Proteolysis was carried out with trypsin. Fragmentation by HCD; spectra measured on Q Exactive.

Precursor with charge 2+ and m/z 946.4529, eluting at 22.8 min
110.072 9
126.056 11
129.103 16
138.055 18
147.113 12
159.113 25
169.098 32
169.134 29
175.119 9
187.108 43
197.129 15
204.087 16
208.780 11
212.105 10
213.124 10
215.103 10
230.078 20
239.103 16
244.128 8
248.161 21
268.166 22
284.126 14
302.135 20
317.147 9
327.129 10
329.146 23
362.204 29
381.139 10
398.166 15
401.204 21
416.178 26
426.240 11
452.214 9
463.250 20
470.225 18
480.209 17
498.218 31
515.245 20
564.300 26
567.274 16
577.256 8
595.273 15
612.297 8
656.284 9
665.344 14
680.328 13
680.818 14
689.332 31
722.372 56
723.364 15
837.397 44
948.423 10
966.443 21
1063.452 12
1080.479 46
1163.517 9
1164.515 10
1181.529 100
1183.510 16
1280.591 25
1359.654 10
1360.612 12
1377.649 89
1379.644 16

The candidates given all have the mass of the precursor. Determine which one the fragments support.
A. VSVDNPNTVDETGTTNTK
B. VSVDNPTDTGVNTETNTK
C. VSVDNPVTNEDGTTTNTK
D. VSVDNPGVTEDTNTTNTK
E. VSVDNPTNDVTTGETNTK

Answer: C

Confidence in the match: confident, 99%
Matched peaks: y11 (1181.53); y13 (1377.65); y7 (722.37); y10 (1080.48); y8 (837.40); b2 (187.11); b2-H2O (169.10); y13 2+ (689.33); b5-NH3 (498.22); int PV-CO (169.13); y3 (362.20); int SVDN (416.18); y5 (564.30); y12 (1280.59); a2 (159.11); int VDN (329.15); b3-H2O (268.17); y2 (248.16); b4 (401.20); y9 (966.44); b5 (515.25); int DN (230.08); y4 (463.25); int SVD (302.14); y1-H2O (129.10); b6-NH3 (595.27); int PV (197.13); int SVD-H2O (284.13); y13-NH3 2+ (680.82); y6 (665.34); y13-H2O 2+ (680.33); y1 (147.11); y13-NH3 (1360.61); y10-NH3 (1063.45); y9-H2O (948.42); y13-H2O (1359.65); y11-NH3 (1164.52); int DNP (327.13); int NP (212.11); int VD (215.10); int TTN (317.15); int PVTNED (656.28); y11-H2O (1163.52); b6 (612.30)